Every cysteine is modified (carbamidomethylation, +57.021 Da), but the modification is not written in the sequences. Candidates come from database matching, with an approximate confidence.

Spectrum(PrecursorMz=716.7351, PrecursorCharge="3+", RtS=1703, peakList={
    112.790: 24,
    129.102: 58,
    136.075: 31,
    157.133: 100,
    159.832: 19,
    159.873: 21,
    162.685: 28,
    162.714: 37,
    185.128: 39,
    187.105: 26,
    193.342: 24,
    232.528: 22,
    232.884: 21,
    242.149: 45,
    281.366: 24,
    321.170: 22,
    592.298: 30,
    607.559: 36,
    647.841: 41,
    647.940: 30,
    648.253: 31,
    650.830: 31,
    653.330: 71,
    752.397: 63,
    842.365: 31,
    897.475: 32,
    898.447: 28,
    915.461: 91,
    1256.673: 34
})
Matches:
1) ALGISHAKDKLVYVHTNGPK (0.90)
Modified residues: none; Molecular formula: C97H158N28O27; Calculated mass: 2147.1851 Da; Error: -0.8 ppm; Explained intensity: 51%; Backbone bonds with an ion: 6 of 19; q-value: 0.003; Source protein: ATP-dependent RNA helicase DHX30 (DHX30, Q7L2E3); Taxon: Homo sapiens; Observed mass: 2147.183 Da; Residues the ladder does not order: A1-L2, S5-V12, H15-K20
Assignments: 129.102 (y1-H2O); 136.075 (Y immonium); 157.133 (a2); 185.128 (b2); 242.149 (b3); 653.330 (y6); 752.397 (y7); 897.475 (y16++); 898.447 (y8-NH3); 915.461 (y8)

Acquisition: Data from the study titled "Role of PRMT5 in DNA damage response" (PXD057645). This sample is of Homo sapiens origin. Digestion of the proteins employed trypsin. The spectra come from Orbitrap Exploris 240, and fragmentation was by HCD.